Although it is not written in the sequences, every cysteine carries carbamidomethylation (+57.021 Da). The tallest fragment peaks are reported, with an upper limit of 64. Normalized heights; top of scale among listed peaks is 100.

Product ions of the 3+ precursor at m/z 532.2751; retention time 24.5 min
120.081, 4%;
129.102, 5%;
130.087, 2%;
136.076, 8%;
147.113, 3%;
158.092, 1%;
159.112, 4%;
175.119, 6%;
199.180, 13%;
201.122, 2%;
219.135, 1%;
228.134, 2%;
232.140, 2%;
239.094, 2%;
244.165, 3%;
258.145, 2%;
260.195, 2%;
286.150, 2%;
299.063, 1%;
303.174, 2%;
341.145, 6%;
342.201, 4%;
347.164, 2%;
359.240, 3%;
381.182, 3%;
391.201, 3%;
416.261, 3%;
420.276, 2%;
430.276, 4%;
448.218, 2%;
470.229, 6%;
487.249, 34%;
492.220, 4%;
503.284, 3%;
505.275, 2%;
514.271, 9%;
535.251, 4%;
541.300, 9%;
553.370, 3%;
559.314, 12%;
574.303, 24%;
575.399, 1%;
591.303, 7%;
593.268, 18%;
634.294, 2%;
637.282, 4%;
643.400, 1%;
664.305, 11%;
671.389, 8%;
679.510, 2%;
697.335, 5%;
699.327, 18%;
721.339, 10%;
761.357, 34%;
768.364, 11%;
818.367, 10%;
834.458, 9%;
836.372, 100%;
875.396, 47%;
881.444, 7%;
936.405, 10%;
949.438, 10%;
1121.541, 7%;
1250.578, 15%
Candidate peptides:
1) MKLNIAYPATGCQK: very likely
Calculated mass: 1593.8007 Da | Error: +1.7 ppm | Explained intensity: 19% | Bond coverage: 6 of 13 | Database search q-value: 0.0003 | Measured neutral mass: 1593.803 Da
What each peak is:
120.081, 4% [?];
129.102, 5% [y1-H2O];
130.087, 2% [y1-NH3];
136.076, 8% [imm. Y];
147.113, 3% [y1];
158.092, 1% [?];
159.112, 4% [?];
175.119, 6% [?];
199.180, 13% [?];
201.122, 2% [?];
219.135, 1% [?];
228.134, 2% [?];
232.140, 2% [?];
239.094, 2% [?];
244.165, 3% [?];
258.145, 2% [y2-NH3];
260.195, 2% [?];
286.150, 2% [?];
299.063, 1% [?];
303.174, 2% [?];
341.145, 6% [?];
342.201, 4% [?];
347.164, 2% [?];
359.240, 3% [?];
381.182, 3% [y7 2+];
391.201, 3% [?];
416.261, 3% [?];
420.276, 2% [?];
430.276, 4% [?];
448.218, 2% [?];
470.229, 6% [?];
487.249, 34% [?];
492.220, 4% [y4];
503.284, 3% [?];
505.275, 2% [?];
514.271, 9% [?];
535.251, 4% [?];
541.300, 9% [?];
553.370, 3% [?];
559.314, 12% [?];
574.303, 24% [?];
575.399, 1% [?];
591.303, 7% [?];
593.268, 18% [y5];
634.294, 2% [?];
637.282, 4% [?];
643.400, 1% [?];
664.305, 11% [y6];
671.389, 8% [b6];
679.510, 2% [?];
697.335, 5% [?];
699.327, 18% [?];
721.339, 10% [?];
761.357, 34% [y7];
768.364, 11% [?];
818.367, 10% [?];
834.458, 9% [b7];
836.372, 100% [?];
875.396, 47% [?];
881.444, 7% [?];
936.405, 10% [?];
949.438, 10% [?];
1121.541, 7% [?];
1250.578, 15% [?]

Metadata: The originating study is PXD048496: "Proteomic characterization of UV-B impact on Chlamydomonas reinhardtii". The sample material stems from Chlamydomonas reinhardtii. Experimental condition: material: cells, membrane-enriched pellet; treatment: control (UV-B blocked); time: 16 h; medium: High Salt Medium. Peptides were generated by digestion with trypsin. MS/MS acquired on Q Exactive HF.